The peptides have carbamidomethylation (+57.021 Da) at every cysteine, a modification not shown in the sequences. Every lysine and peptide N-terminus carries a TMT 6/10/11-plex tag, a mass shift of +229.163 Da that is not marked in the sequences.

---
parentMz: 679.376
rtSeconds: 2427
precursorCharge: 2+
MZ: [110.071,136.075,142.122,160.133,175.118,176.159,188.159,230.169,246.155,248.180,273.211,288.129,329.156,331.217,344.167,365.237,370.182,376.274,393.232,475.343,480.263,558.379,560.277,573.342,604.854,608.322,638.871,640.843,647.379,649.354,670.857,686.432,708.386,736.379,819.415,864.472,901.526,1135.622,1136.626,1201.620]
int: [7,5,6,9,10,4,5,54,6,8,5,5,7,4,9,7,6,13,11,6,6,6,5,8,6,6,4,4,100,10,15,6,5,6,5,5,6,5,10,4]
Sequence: YSQQM[+15.9949]VK
Certainty: 99%
PTMs: oxidation on M5 | Monoisotopic mass: 1356.7477 Da | Matched intensity: 58% | Bonds covered: 6 of 6 | Source protein: Transformation/transcription domain-associated protein (Trrap, A0A1D5RLL4) | Residues whose order the peaks leave open: none
Peak assignments:
* 136.075 = Y immonium
* 230.169 = cleaved tag
* 365.237 = a1
* 376.274 = y1
* 393.232 = b1
* 475.343 = y2
* 480.263 = b2
* 558.379 = y3-CH4SO
* 608.322 = b3
* 647.379 = p-CH4SO²⁺
* 708.386 = a4
* 736.379 = b4
* 819.415 = b5-CH4SO
* 901.526 = y6-CH4SO

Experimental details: Source species: Mus musculus. Sample details: material: CD4+ T cell blasts; extract: streptavidin affinity purification; mixed: p110δ-AviTag vs control pull-down, unstimulated vs TCR-stimulated. The proteins had been digested by trypsin. Instrument and fragmentation method: Q Exactive Plus, HCD.